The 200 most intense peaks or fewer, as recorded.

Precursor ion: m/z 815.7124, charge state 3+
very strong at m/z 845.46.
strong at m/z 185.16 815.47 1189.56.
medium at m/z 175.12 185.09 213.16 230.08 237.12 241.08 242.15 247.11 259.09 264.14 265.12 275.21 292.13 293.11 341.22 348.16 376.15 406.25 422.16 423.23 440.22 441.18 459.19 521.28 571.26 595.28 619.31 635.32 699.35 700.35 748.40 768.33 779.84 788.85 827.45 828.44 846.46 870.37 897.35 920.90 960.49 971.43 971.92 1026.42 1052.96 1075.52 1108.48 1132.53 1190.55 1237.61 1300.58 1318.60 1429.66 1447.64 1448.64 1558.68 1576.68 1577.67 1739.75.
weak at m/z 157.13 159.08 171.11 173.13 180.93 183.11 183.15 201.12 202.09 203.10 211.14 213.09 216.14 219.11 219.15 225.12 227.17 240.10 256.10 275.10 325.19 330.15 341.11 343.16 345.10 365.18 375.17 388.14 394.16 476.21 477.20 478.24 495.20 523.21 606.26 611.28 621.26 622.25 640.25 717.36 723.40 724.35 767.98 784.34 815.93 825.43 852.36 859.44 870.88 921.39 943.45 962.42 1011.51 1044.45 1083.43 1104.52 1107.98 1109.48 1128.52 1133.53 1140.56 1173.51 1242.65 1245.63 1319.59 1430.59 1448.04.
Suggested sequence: VLQYTTYEEEGGDDPLNDMKK
Reliability: very strong
Alternatives: none in contention
Theoretical neutral mass: 2444.1053 Da; Error: +4.1 ppm; Explained intensity: 68%; Backbone bonds with an ion: 17 of 20; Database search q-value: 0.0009; Measured neutral mass: 2444.115 Da
Assignments:
- 275.21: y2
- 406.25: y3
- 521.28: y4
- 635.32: y5
- 748.40: y6
- 845.46: y7
- 423.23: y7^2+
- 960.49: y8
- 1132.53: y10
- 1189.56: y11
- 595.28: y11^2+
- 1318.60: y12
- 1447.64: y13
- 1576.68: y14
- 788.85: y14^2+
- 1739.75: y15
- 870.37: y15^2+
- 920.90: y16^2+
- 971.43: y17^2+
- 1052.96: y18^2+
- 213.16: b2
- 341.22: b3
- 827.45: y7-H2O
- 943.45: y8-NH3
- 1300.58: y12-H2O
- 1558.68: y14-H2O
- 779.84: y14-H2O^2+
- 962.42: y17-H2O^2+
- 1044.45: y18-NH3^2+
- 1107.98: y19-H2O^2+
- 1108.48: y19-NH3^2+
- 185.16: a2
- 183.15: internal PL-CO
- 185.09: internal DP-CO
- 203.10: internal TT
- 211.14: internal PL
- 213.09: internal DP
- 230.08: internal ND
- 237.12: internal YT-CO
- 241.08: internal EE-H2O
- 242.15: internal LQ
- 247.11: internal YT-H2O
- 259.09: internal EE
- 264.14: internal QY-CO
- 265.12: internal YT
- 275.10: internal YE-H2O
- 292.13: internal QY
- 293.11: internal YE
- 325.19: internal PLN
- 343.16: internal LND
- 345.10: internal GGDD
- 375.17: internal DMK
- 376.15: internal TYE-H2O
- 388.14: internal EEE
- 394.16: internal TYE
- 422.16: internal YEE
- 440.22: internal DPLN
- 523.21: internal TYEE
- 571.26: internal PLNDM
- 699.35: internal PLNDMK
- 846.46: y7 iso1
- 870.88: y15^2+ iso1
- 1133.53: y10 iso1
- 1190.55: y11 iso1
- 1448.64: y13 iso1

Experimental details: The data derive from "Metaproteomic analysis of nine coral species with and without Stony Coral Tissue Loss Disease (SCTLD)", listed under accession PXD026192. The sample: organism: Pseudodiploria strigosa; material: coral nubbin (tissue with skeleton). The proteins underwent trypsin digestion. The spectra were recorded on Orbitrap Fusion Lumos.